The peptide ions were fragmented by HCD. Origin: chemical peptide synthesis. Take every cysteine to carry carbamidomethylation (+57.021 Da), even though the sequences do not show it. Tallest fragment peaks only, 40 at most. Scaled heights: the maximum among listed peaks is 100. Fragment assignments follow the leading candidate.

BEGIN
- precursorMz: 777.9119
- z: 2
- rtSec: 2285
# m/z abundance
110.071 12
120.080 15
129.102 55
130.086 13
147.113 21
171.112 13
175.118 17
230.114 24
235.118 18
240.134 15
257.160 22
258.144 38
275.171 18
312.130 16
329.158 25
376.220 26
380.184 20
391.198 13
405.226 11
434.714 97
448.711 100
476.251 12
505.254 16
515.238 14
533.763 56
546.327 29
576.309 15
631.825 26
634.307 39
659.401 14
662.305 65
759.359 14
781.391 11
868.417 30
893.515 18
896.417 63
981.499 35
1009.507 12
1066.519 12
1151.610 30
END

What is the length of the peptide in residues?
Peptide length = 13 residues.

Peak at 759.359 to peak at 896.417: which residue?
The residue matching the gap of 137.058 is histidine (H), residue mass 137.059.

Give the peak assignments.
* 147.113 = y1 +K
* 275.171 = y2 +Q
* 376.220 = y3 +T
* 546.327 = y5 +GL
* 659.401 = y6 +I
* 893.515 = y8 +PH
* 329.158 = b3 +DGR
* 515.238 = b4 +W
* 662.305 = b5 +F
* 759.359 = b6 +P
* 380.184 = b6^2
* 896.417 = b7 +H
* 448.711 = b7^2
* 1009.507 = b8 +I
* 505.254 = b8^2
* 1066.519 = b9 +G
* 533.763 = b9^2
* 129.102 = y1-H2O
* 130.086 = y1-NH3
* 257.160 = y2-H2O
* 258.144 = y2-NH3
* 312.130 = b3-NH3
* 631.825 = b11-H2O^2
* 634.307 = a5
* 868.417 = a7
* 171.112 = IG internal
* 230.114 = TQ internal
* 235.118 = PH internal
* 405.226 = PHIG internal
* 110.071 = H immonium
* 120.080 = F immonium

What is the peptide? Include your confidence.
DGRWFPHIGLTQK
Posterior probability: 0.99

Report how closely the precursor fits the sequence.
Against the calculated m/z of 777.9124, the error is -0.7 ppm.

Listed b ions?
b3, b4, b5, b6, b7, b8 and b9.

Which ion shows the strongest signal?
At m/z 448.711: b7^2, corresponding to the first 7 residues (DGRWFPH), charge 2+.

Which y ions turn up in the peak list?
y1, y2, y3, y5, y6 and y8.